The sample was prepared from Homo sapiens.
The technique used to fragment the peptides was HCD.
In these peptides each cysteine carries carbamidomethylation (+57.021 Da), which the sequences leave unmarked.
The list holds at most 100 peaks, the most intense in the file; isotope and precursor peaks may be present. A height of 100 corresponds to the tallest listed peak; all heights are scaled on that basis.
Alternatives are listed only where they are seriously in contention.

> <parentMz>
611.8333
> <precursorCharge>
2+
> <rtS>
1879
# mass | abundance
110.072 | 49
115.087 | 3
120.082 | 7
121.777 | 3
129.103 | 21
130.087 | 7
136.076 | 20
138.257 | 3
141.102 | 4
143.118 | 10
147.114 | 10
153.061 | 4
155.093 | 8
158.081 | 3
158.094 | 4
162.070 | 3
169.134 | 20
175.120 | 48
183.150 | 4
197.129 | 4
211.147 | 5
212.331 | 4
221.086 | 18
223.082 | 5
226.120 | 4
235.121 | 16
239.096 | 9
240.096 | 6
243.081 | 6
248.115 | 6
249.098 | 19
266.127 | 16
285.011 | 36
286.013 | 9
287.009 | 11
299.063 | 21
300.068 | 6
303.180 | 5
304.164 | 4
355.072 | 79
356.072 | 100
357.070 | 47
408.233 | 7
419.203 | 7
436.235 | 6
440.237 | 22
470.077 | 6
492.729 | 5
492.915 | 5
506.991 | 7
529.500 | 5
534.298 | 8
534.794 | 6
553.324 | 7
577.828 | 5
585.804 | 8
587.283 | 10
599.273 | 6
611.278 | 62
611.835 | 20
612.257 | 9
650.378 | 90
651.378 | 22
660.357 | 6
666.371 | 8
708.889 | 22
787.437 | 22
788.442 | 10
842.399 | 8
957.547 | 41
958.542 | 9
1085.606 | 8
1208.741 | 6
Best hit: HQGLHPIHQR
Confidence: high
Calculated monoisotopic mass: 1221.6479 Da
Explained intensity: 36%
Bonds covered: 8 of 9
From protein: Spermatogenesis-associated protein 13 (SPATA13, Q96N96)
Protein positions: 605-614
Measured neutral mass: 1221.652 Da
Peak identities:
110.072 imm H
158.094 y1-NH3
175.120 y1
248.115 b2-H2O
249.098 b2-NH3
266.127 b2
303.180 y2
419.203 b4-NH3
436.235 b4
440.237 y3
553.324 y4
611.835 precursor^2
650.378 y5
651.378 y5 13C
787.437 y6
788.442 y6 13C
957.547 y8
1085.606 y9